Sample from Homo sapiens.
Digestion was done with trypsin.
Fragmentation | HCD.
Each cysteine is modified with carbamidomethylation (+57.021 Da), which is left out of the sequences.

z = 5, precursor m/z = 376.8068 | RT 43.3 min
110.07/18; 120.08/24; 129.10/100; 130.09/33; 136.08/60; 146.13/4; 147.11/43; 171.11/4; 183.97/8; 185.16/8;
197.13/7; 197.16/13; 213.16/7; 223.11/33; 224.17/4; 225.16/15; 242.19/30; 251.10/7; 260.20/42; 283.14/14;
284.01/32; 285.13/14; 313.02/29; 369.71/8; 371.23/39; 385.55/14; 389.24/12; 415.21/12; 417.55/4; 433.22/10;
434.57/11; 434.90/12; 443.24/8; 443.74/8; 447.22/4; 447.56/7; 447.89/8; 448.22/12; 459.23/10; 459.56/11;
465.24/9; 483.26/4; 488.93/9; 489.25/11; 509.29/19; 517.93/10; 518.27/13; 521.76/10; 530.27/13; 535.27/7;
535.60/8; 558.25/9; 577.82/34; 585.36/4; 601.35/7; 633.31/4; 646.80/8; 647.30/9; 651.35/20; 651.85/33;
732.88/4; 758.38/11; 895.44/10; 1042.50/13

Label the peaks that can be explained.
147.11 = y1, 260.20 = y2, 389.24 = y3, 585.36 = y5, 509.29 = y8^2, 577.82 = y9^2, 385.55 = y9^3, 651.35 = y10^2, 434.57 = y10^3, 732.88 = y11^2, 488.93 = y11^3, 517.93 = y12^3, 242.19 = b2, 129.10 = y1-H2O, 130.09 = y1-NH3, 371.23 = y3-H2O, 224.17 = b2-H2O, 225.16 = b2-NH3, 197.13 = int(PV), 223.11 = int(SY-CO), 251.10 = int(SY), 285.13 = int(FH), 415.21 = int(FRE-H2O), 433.22 = int(FRE), 530.27 = int(FREP), 110.07 = imm(H), 120.08 = imm(F), 136.08 = imm(Y), 434.90 = y10^3 M+1, 518.27 = y12^3 M+1

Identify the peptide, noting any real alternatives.
KLSSYFHFREPVELK (0.99)

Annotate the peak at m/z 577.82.
m/z 577.82 = y9^2; the last 9 residues (HFREPVELK), charge 2+.

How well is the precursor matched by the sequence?
The error is -0.8 ppm, given a calculated m/z of 376.8071.

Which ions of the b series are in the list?
b2.